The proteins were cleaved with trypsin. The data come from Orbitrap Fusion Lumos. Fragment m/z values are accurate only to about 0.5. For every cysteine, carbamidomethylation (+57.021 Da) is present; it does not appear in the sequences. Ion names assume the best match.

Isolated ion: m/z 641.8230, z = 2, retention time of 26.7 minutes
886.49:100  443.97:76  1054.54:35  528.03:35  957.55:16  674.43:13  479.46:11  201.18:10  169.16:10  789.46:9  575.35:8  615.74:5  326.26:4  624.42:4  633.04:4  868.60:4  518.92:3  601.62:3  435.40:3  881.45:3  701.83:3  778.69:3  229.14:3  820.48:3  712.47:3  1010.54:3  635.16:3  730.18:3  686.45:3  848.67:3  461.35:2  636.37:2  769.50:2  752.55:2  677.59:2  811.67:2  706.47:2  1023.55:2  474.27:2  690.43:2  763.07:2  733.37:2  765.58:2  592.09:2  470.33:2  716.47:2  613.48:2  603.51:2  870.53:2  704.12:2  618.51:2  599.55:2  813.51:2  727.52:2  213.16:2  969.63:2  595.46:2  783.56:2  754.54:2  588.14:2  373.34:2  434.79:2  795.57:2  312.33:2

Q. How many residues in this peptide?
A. The peptide has 12 residues.

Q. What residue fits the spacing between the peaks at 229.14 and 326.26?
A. The separation is 97.12, consistent with proline (P) at residue mass 97.05.

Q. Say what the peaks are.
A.
201.18  a2+
229.14  b2+
326.26  b3+
443.97  y8++
461.35  y4+
479.46  y9++
528.03  y10++
575.35  y5+
674.43  y6+
690.43  b7-H2O+
789.46  y7+
886.49  y8+
957.55  y9+
1054.54  y10+

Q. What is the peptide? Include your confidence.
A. DIPAPDVNTGQR (99%)

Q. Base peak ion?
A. m/z 886.49 represents y8+, namely the last 8 residues (PDVNTGQR), charge 1+.

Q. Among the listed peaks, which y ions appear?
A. y4, y5, y6, y7, y8, y9 and y10.

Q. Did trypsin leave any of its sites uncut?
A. No.

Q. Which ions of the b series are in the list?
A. b2 and b3.